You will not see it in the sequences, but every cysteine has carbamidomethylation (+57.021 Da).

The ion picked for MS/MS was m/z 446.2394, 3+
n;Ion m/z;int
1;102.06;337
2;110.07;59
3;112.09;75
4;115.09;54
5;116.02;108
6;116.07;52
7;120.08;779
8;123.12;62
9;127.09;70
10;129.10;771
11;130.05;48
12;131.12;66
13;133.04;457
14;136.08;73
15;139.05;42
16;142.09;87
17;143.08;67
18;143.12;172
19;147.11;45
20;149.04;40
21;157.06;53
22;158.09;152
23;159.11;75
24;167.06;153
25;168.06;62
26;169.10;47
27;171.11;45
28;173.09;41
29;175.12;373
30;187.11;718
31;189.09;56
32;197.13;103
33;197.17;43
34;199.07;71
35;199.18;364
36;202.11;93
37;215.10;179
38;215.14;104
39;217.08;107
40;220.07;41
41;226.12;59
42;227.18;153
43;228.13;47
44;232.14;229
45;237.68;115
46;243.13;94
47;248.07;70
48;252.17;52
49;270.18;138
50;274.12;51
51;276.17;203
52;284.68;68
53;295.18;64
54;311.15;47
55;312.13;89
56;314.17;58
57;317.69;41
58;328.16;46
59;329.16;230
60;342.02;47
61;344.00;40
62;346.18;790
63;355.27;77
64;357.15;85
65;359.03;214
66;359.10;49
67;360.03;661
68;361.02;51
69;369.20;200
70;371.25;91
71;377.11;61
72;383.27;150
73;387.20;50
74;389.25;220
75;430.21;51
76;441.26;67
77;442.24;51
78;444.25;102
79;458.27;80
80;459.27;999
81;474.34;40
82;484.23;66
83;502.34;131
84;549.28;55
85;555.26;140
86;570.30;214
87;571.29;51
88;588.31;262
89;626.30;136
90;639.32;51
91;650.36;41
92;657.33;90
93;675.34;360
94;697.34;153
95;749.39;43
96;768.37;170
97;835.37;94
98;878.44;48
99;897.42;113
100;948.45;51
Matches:
- FKLICSELNGR	99%
Chemical formula: C58H97N17O17S; Theoretical neutral mass: 1335.6969 Da; Precursor mass error: -0.4 ppm; Taxon: Homo sapiens; Residues whose order the peaks leave open: F1-K2
Assigned peaks:
ion	m/z
y1	175.12
y2	232.14
y3	346.18
y4	459.27
y5	588.31
y6	675.34
y7	835.37
y8	948.45
b2	276.17
b3	389.25
b4	502.34
b6	749.39
b7	878.44
y1-17	158.09
y3-17	329.16
y4-18	441.26
y4-17	442.24
y5-18	570.30
y6-18	657.33
b3-18	371.25
a4	474.34
int. KLI	355.27
int. CSE-18	359.10
int. CSE	377.11
int. LIC	387.20
immonium E	102.06
immonium R-17	112.09
immonium F	120.08
immonium C(cam)	133.04

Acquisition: The analysed material came from Homo sapiens. Conditioned medium fractionated with 30 kDa and 3 kDa spin filters; cell lysate short SDS-PAGE and in-gel digestion; nanoUPLC C18 reversed phase coupled to a Q Exactive Plus, positive mode, top-12 HCD, label-free. Recorded for this sample: strain: primary adipose-derived stem cells; medium: StemPro E8 serum- and albumin-free medium; time: 24 h preconditioning; method: nanoUPLC C18 reversed phase, Q Exactive Plus, positive mode, label-free. The peptides come from proteins digested with trypsin. Precursors were fragmented using HCD.